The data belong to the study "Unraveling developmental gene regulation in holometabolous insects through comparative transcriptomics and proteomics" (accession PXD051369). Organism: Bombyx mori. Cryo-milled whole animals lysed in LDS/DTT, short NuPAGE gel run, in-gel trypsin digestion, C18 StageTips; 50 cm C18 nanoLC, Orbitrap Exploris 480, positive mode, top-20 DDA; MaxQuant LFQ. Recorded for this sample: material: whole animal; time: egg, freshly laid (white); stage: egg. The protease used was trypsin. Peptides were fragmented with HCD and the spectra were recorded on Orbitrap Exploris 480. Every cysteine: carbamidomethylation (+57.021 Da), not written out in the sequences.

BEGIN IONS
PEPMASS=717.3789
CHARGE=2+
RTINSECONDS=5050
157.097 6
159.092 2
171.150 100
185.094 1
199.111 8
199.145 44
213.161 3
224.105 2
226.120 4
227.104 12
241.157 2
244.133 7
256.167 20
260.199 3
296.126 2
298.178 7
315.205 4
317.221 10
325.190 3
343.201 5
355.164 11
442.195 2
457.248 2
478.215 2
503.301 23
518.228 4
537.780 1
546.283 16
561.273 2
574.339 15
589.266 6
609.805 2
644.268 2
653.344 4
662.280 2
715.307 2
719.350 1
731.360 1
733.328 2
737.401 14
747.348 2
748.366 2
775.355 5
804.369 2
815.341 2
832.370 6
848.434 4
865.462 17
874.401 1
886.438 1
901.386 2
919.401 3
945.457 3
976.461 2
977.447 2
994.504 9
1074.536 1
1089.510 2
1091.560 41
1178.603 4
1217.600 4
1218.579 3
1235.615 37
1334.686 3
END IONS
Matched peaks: 171.150 a2, 199.145 b2, 1091.560 y9, 1235.615 y11, 503.301 y4, 256.167 b3, 865.462 y7, 546.283 y9^2, 574.339 y5, 737.401 y6, 227.104 internal-PE, 355.164 internal-PEQ, 317.221 y3, 994.504 y8, 199.111 internal-PE-CO, 244.133 internal-VGS, 589.266 internal-PEQYA, 157.097 internal-VG, 343.201 b4, 848.434 y7-NH3, 315.205 a4, 518.228 internal-PEQY, 1217.600 y11-H2O, 226.120 internal-VGS-H2O, 1178.603 y10, 1218.579 y11-NH3, 325.190 b4-H2O, 1334.686 y12, 260.199 y2, 159.092 Imm-W, 442.195 internal-SPEQ, 478.215 internal-YAWG, 185.094 internal-SP, 1074.536 y9-NH3
Suggested sequence: VVGSPEQYAWGIK
Certainty: 99%
Chemical formula: C67H100N16O19 | Calculated monoisotopic mass: 1432.7351 Da | Precursor error: +5.7 ppm | Intensity explained: 86% | Cleavages seen: 11 of 12 | Precursor neutral mass: 1432.743 Da | Order taken from the database: I12-K13